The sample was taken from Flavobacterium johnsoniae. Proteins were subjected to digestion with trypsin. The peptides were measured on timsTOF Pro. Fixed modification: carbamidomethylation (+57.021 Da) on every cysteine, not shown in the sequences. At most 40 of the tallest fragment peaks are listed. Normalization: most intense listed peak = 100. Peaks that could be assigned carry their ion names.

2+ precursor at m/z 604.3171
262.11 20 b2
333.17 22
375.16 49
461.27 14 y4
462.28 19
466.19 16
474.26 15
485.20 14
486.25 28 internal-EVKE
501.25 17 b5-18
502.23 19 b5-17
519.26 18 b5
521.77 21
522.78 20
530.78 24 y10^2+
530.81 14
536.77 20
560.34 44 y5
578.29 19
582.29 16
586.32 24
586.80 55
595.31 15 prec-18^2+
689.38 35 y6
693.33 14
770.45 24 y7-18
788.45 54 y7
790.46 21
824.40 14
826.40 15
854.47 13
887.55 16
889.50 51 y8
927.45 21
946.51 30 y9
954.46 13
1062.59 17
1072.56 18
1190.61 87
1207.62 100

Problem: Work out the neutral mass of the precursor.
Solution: Mass (neutral) 1206.620 Da, computed as (m/z − 1.00728) × 2.

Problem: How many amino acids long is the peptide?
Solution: The peptide is 11 residues long.

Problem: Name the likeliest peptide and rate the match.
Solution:
#1 FNGTVEVKEGK | 0.99

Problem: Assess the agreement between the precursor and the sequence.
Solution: Calc. m/z 604.3195, error -4.0 ppm.

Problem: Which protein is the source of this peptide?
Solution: Glyceraldehyde-3-phosphate dehydrogenase (BKM63_22140, A0A1J7BLK5), residues 55 to 65 (shared; other genes: 1).

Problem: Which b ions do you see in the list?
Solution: b2 and b5.

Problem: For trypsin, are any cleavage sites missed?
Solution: Cleavage was missed after K8, for a total of 1.